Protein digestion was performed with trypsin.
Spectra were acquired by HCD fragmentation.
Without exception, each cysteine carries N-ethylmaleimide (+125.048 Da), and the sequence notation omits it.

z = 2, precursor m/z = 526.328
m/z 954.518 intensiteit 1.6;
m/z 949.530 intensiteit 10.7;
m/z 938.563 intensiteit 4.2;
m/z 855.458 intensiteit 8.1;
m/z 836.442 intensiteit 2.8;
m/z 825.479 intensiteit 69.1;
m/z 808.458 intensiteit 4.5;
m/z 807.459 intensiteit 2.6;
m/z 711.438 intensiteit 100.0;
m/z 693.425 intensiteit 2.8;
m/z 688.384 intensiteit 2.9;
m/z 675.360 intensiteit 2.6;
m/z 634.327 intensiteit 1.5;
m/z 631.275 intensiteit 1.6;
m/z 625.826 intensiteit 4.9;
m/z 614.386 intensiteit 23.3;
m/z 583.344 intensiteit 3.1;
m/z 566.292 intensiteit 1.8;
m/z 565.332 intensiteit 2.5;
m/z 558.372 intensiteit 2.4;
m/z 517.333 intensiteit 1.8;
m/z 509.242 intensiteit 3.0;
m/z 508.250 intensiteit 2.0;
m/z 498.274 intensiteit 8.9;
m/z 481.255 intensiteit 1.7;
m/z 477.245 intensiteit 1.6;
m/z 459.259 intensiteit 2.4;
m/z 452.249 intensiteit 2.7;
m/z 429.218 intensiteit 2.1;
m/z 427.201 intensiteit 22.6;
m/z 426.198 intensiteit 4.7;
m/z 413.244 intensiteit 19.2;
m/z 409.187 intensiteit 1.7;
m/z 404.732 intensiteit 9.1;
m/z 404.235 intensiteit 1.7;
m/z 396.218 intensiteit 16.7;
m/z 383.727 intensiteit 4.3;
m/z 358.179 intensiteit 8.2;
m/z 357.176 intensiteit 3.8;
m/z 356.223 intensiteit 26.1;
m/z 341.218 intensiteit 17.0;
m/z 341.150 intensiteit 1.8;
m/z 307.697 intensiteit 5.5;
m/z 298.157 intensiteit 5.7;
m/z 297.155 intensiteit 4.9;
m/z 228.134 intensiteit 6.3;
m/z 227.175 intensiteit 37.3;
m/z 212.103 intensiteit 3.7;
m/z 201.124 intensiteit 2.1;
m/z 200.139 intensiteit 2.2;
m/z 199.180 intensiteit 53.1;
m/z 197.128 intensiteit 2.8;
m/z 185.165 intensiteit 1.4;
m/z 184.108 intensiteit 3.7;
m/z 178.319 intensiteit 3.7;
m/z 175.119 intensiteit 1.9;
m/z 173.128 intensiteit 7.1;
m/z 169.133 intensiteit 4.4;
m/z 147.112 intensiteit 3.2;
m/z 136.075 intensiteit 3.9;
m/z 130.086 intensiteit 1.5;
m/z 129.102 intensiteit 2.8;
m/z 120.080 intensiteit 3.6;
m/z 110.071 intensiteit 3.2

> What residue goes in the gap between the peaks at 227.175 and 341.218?
The peaks are 114.043 apart, matching asparagine (N) with residue mass 114.043.

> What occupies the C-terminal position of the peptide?
It is lysine (K).

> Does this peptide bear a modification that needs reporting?
None.

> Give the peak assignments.
147.112 is y1; 517.333 is y5; 614.386 is y6; 307.697 is y6^2; 711.438 is y7; 356.223 is y7^2; 825.479 is y8; 413.244 is y8^2; 938.563 is y9; 227.175 is b2; 341.218 is b3; 129.102 is y1-H2O; 130.086 is y1-NH3; 693.425 is y7-H2O; 808.458 is y8-NH3; 404.235 is y8-H2O^2; 404.732 is y8-NH3^2; 199.180 is a2; 184.108 is NP-CO internal; 200.139 is LN-CO internal; 212.103 is NP internal; 228.134 is LN internal; 452.249 is PPTGV internal; 565.332 is PPTGVL internal

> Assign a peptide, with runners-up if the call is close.
LLNPPTGVLK
Est. probability: 99%